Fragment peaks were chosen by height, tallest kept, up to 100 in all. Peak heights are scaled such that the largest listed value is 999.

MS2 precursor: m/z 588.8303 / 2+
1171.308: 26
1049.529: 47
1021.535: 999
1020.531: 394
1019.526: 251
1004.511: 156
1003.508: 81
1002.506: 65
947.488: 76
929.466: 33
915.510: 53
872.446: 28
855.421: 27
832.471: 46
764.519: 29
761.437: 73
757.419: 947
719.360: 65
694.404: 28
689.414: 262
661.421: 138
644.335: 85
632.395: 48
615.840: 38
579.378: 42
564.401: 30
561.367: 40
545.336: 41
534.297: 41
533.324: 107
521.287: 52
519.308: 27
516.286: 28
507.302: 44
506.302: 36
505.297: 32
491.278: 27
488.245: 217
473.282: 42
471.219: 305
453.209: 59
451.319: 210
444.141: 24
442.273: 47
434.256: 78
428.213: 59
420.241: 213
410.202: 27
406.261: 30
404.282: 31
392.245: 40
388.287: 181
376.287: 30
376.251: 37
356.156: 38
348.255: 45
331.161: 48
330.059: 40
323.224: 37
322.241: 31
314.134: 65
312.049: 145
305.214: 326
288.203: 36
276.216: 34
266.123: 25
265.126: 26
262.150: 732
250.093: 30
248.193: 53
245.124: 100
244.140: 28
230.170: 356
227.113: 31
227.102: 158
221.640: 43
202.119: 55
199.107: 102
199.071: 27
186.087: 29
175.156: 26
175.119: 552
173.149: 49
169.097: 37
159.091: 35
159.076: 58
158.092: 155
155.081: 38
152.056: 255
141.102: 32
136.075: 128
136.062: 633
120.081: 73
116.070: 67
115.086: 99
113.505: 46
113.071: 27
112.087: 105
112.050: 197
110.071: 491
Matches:
1. (+304.21)-DLGVPESR, probability 95%
Modifications: a TMTpro tag on the N-terminus
Molecular formula: C44[13C]7H86N12[15N]2O17
Theoretical neutral mass: 1175.6471 Da
Precursor mass error: -0.9 ppm
Source protein: Plexin-B1 (PLXNB1, O43157)
Protein positions: 1588-1595
Taxon: Homo sapiens
Residues the ladder does not order: G3-V4, P5-E6
Ions assigned:
mz,ion
757.419,y7
262.150,y2
175.119,y1
305.214,whole tag
471.219,y4-NH3
689.414,b4
488.245,y4
420.241,b1
158.092,y1-NH3
661.421,a4
533.324,b2
112.087,imm(R-NH3)
245.124,y2-NH3
644.335,y6
314.134,internal PES
915.510,b6
392.245,a1
244.140,y2-H2O

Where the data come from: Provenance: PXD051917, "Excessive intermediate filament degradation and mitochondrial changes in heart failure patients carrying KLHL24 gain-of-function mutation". The biological material was derived from Homo sapiens. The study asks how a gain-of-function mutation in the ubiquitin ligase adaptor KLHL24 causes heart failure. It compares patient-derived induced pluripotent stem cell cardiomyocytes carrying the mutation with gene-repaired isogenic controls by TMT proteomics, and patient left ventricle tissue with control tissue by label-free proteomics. Digest: trypsin. How were the spectra acquired? On Orbitrap Exploris 480, using HCD.